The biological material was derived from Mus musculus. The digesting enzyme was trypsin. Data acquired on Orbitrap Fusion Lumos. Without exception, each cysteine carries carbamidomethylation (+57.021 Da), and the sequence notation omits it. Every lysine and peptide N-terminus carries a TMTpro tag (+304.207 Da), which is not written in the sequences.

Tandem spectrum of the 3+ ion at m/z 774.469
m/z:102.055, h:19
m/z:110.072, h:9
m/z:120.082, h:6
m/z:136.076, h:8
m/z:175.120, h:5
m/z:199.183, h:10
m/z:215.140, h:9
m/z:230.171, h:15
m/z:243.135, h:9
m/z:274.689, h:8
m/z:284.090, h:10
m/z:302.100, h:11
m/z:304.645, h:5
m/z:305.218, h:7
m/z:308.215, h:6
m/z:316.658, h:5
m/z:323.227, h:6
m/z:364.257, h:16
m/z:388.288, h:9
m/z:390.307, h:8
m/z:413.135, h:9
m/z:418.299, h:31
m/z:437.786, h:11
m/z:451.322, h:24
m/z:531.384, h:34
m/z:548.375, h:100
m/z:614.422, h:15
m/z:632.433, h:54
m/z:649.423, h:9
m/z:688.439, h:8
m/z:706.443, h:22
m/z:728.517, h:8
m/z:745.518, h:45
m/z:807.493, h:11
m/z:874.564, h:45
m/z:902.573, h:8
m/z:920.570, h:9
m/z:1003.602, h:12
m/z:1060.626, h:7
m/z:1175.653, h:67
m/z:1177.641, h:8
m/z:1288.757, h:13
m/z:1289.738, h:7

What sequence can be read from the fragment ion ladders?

From precursor m/z 774.469 and charge 3+, the neutral mass comes to 2320.385 Da.

y series, read from the C-terminus, beginning at water plus a proton (19.018):
y1 451.322: +432.304 = K(+304.21)
y2 548.375: +97.053 = P
y3 649.423: +101.048 = T
y4 706.443: +57.020 = G
y5 807.493: +101.050 = T
y6 920.570: +113.077 = L/I
Step from the final y ion to the whole peptide (MH+): 1400.82 = a gap (residues unknown)

From the N-terminus, the b series, with one proton (1.007) as its origin:
b1 418.299: +417.292 = L/I with the terminal +304.21
b2 531.384: +113.085 = L/I
b3 632.433: +101.049 = T
b4 745.518: +113.085 = L/I
b5 874.564: +129.046 = E
b6 1003.602: +129.038 = E
b7 1060.626: +57.024 = G
b8 1175.653: +115.027 = D

Between the cleavages of b 1175.653 and y 920.570, by the precursor mass: 226.18 = a gap consistent with L/I + L/I

Reading, N- to C-terminus: LLTLEEGD{226.18}LTGTPK (unresolved stretches are given as masses). L is written for L/I.

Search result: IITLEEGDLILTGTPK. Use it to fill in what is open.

- LI: calculated 226.168, observed 226.18
The whole peptide comes to 2320.375 Da, against 2320.385 measured.

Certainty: 99%
Ions assigned: immonium E = 102.06 | int(IT) = 215.14 | int(LE) = 243.14 | y2^2+ = 274.69 | int(EGD-18) = 284.09 | int(EGD) = 302.10 | whole tag = 305.22 | a1 = 390.31 | b1 = 418.30 | y1 = 451.32 | b2 = 531.38 | y2 = 548.38 | b3-18 = 614.42 | b3 = 632.43 | y3 = 649.42 | y4-18 = 688.44 | y4 = 706.44 | b4 = 745.52 | y5 = 807.49 | b5 = 874.56 | y6-18 = 902.57 | y6 = 920.57 | b6 = 1003.60 | b7 = 1060.63 | b8 = 1175.65